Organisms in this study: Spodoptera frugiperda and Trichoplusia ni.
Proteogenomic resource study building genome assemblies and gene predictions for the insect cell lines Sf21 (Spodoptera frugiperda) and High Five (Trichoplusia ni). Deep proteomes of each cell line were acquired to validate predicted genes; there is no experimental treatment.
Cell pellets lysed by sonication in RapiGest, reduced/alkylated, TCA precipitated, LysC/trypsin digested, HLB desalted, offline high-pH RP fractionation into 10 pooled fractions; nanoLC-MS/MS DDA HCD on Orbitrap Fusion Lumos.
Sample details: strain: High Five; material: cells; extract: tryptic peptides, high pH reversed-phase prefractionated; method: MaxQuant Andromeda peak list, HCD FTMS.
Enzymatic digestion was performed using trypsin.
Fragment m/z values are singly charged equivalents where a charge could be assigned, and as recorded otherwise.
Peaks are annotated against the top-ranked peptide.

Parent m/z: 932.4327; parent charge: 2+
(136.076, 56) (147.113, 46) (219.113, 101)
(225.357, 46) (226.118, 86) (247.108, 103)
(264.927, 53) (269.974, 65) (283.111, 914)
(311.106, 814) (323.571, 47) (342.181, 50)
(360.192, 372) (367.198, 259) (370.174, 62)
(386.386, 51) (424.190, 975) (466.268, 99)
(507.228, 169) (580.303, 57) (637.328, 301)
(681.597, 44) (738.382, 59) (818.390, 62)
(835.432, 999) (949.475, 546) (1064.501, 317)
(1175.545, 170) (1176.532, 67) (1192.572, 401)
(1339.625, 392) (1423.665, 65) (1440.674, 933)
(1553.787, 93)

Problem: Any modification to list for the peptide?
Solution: Yes, the peptide bears oxidation on M1.

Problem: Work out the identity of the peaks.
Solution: y1 (147.113), y3 (367.198), y4 (466.268), y5 (580.303), y6 (637.328), y7 (738.382), y8 (835.432), y9 (949.475), y10 (1064.501), y11 (1192.572), y12 (1339.625), y13 (1440.674), b2 (311.106), b3 (424.190), y11-NH3 (1175.545), y13-NH3 (1423.665), b2-CH4SO (247.108), b3-CH4SO (360.192), b4-H2O (507.228), a2 (283.111), internal NPTG (370.174), imm(Y) (136.076)

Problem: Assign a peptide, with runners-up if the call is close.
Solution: M[Oxidation]YITFQDNPTGNVGYK
Estimated probability: 0.99
Could also be: -

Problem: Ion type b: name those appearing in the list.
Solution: b2 and b3.

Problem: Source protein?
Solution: L-dopachrome isomerase (LOC113494362, A0A7E5VJH3, Trichoplusia ni), residues 95 to 110.

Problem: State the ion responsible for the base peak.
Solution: m/z 835.432 corresponds to y8, i.e. the last 8 residues (PTGNVGYK), charge 1+.

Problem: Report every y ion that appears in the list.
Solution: y1, y3, y4, y5, y6, y7, y8, y9, y10, y11, y12 and y13.